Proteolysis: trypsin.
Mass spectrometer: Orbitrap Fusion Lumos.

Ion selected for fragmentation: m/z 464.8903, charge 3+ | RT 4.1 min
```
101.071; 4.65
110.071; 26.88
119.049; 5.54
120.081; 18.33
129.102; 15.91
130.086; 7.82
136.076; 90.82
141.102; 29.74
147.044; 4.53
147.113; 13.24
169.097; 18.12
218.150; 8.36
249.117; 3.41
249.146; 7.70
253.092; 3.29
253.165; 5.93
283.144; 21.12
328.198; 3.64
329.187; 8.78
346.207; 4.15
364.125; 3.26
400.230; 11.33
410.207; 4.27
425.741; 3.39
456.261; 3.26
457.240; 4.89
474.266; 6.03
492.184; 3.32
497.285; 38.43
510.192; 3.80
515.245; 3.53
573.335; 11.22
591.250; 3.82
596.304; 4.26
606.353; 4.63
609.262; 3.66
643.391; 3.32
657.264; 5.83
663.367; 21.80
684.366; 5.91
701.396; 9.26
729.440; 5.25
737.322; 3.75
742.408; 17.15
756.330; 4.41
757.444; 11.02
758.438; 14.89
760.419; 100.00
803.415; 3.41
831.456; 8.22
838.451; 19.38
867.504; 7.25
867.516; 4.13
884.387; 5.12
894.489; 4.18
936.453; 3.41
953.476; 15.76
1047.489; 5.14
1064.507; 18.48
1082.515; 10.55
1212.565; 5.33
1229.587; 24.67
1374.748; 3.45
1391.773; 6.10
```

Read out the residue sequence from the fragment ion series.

For precursor m/z 464.8903 and charge 3+: neutral mass 1391.649 Da.

Beginning at water plus a proton (19.018), read the y ions from the C-terminus:
y1 147.113: +128.095 = K
y2 218.150: +71.037 = A
y3 346.207: +128.057 = Q
y4 474.266: +128.059 = Q
y5 573.335: +99.069 = V
y6 701.396: +128.061 = Q
y7 838.451: +137.055 = H
y8 953.476: +115.025 = D
y9 1082.515: +129.039 = E
y10 1229.587: +147.072 = F
Subtracting the last y ion from MH+: 163.07 = Y

Assigned peptide YFEDHQVQQAK, theoretical mass 1391.647 Da.

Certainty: 99%
Assignments: 101.071 = imm Q | 110.071 = imm H | 120.081 = imm F | 129.102 = y1-H2O | 130.086 = y1-NH3 | 136.076 = imm Y | 147.113 = y1 | 218.150 = y2 | 253.092 = int DH | 283.144 = a2 | 328.198 = y3-H2O | 346.207 = y3 | 457.240 = y4-NH3 | 474.266 = y4 | 510.192 = int EDHQ | 573.335 = y5 | 684.366 = y6-NH3 | 701.396 = y6 | 838.451 = y7 | 936.453 = y8-NH3 | 953.476 = y8 | 1064.507 = y9-H2O | 1082.515 = y9 | 1212.565 = y10-NH3 | 1229.587 = y10